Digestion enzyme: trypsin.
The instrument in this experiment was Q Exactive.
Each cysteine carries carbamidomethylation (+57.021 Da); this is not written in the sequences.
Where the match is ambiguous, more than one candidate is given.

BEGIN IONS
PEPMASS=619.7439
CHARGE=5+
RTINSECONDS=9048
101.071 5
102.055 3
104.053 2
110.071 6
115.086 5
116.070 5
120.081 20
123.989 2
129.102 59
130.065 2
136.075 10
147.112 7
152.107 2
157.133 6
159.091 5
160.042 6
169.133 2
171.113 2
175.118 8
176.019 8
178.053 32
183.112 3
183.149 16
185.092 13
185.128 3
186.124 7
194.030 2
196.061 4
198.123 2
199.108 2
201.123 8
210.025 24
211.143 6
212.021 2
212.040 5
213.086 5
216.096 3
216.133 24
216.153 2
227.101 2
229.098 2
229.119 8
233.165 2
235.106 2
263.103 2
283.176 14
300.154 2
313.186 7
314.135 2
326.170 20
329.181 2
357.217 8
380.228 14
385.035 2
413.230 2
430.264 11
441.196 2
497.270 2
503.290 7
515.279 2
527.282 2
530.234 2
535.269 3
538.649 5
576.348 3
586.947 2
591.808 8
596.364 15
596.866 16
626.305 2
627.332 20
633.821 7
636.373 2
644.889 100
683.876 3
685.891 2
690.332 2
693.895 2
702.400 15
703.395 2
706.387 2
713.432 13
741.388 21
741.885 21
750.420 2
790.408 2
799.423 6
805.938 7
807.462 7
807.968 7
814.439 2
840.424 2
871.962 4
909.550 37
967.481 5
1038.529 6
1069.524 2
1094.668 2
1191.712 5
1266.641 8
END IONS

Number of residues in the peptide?
The peptide is 29 residues long.

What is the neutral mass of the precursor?
3093.683 Da, which is the difference m/z − 1.00728 multiplied by 5.

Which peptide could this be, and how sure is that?
SKPSKPSEPMLALDPIDPPGKPVPLNITR (secure)

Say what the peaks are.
[(175.12, "y(1)"), (503.29, "y(4)"), (713.43, "y(6)"), (357.22, "y(6)²⁺"), (909.55, "y(8)"), (1094.67, "y(10)"), (1191.71, "y(11)"), (596.36, "y(11)²⁺"), (644.89, "y(12)²⁺"), (430.26, "y(12)³⁺"), (702.40, "y(13)²⁺"), (807.46, "y(15)²⁺"), (538.65, "y(15)³⁺"), (216.13, "b(2)"), (313.19, "b(3)"), (1069.52, "b(10)"), (535.27, "b(10)²⁺"), (591.81, "b(11)²⁺"), (627.33, "b(12)²⁺"), (683.88, "b(13)²⁺"), (741.39, "b(14)²⁺"), (186.12, "y(3)-H2O²⁺"), (636.37, "y(12)-NH3²⁺"), (693.90, "y(13)-NH3²⁺"), (750.42, "y(14)-NH3²⁺"), (198.12, "b(2)-H2O"), (199.11, "b(2)-NH3"), (157.13, "internal LA-CO"), (183.15, "internal PI-CO"), (185.09, "internal PS"), (185.13, "internal LA"), (201.12, "internal LD-CO"), (211.14, "internal PI"), (213.09, "internal DP"), (227.10, "internal EP"), (229.10, "internal PM"), (229.12, "internal LD"), (283.18, "internal PGK"), (300.15, "internal ALD"), (314.14, "internal PSE"), (326.17, "internal LDP"), (329.18, "internal NIT"), (380.23, "internal PPGK"), (441.20, "internal DPID"), (497.27, "internal PSKPS"), (576.35, "internal PPGKPV"), (102.06, "immonium E"), (104.05, "immonium M"), (596.87, "y(11)²⁺ isotope"), (741.89, "b(14)²⁺ isotope"), (807.97, "y(15)²⁺ isotope")]

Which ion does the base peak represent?
That's y(12)²⁺ at m/z 644.889, in other words the last 12 residues (PPGKPVPLNITR), charge 2+.

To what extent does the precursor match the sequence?
The mass error is -2.1 ppm, as the calculated m/z is 619.7452.